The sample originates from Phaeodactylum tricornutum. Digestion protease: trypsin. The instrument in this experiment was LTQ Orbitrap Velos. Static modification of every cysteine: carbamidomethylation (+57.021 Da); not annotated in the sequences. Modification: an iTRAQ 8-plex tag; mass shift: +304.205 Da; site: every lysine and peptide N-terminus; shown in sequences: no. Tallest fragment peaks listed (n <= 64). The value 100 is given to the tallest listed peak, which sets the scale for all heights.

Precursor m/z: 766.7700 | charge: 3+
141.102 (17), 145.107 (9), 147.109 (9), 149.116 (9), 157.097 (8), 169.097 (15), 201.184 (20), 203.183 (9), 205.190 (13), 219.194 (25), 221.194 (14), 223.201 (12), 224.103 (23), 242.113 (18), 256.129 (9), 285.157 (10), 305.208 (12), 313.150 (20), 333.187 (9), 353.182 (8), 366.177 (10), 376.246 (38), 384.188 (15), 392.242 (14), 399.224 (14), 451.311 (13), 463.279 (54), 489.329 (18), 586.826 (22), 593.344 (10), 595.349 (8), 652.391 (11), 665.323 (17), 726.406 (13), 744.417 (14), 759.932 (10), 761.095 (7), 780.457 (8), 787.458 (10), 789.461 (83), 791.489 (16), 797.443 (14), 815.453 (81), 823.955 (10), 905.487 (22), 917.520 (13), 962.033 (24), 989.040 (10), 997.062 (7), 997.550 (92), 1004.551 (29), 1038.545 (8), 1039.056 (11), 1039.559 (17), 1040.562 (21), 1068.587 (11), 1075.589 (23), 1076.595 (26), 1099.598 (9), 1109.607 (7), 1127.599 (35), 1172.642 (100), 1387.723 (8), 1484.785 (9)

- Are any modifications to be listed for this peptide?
  No, nothing to report.

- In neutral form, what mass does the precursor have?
  In daltons, 2297.288, from (m/z − 1.00728) × 3.

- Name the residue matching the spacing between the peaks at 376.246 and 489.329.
  With a residue mass of 113.084, leucine or isoleucine (L/I) matches the gap of 113.083.

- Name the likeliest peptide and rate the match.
  ALYQSIEQNRPSGVK
Match confidence: confident

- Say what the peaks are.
  224.10: int(PSG-H2O)
242.11: int(PSG)
376.25: b1+
451.31: y1+
489.33: b2+
586.83: y8-NH3++
595.35: y8++
652.39: b3+
759.93: y11++
761.10: parent-NH3+++
780.46: b4+
791.49: y5+
815.45: y12-NH3++
823.96: y12++
905.49: y13++
962.03: y14++
1109.61: b7+
1172.64: y8-NH3+

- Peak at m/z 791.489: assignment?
  At m/z 791.489 the ion is y5+, which denotes the last 5 residues (PSGVK), charge 1+.

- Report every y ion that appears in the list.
  y1, y5, y8, y11, y12, y13 and y14.

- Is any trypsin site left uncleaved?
  There are none.

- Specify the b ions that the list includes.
  b1, b2, b3, b4 and b7.